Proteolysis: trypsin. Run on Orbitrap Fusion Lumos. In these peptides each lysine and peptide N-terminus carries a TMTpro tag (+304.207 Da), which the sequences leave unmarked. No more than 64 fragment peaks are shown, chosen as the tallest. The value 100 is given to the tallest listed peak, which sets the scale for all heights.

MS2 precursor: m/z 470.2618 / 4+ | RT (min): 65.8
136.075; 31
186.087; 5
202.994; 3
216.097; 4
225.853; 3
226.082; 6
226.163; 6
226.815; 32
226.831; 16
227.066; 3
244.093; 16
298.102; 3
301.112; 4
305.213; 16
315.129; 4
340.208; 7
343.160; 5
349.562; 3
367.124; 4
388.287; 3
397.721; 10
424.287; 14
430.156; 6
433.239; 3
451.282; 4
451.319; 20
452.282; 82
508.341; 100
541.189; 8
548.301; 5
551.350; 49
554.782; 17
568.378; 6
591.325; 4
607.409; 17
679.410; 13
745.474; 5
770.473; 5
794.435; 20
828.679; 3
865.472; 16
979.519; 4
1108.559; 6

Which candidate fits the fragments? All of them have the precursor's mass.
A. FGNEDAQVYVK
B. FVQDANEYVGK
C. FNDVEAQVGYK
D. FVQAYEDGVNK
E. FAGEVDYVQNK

B; FVQDANEYVGK. Ion types: b and y; matched: 3 for A, 12 for B, 5 for C, 5 for D and 3 for E.

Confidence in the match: almost certain, 99%
Interpreted peaks: 451.319 y1, 226.163 y1²⁺, 508.341 y2, 607.409 y3, 770.473 y4, 452.282 b1, 551.350 b2, 679.410 b3, 794.435 b4, 865.472 b5, 979.519 b6, 1108.559 b7, 424.287 a1, 186.087 AN internal, 216.097 QD-CO internal, 244.093 QD internal, 301.112 DAN internal, 315.129 QDA internal, 343.160 VQD internal, 430.156 DANE internal, 136.075 imm. Y, 305.213 cleaved tag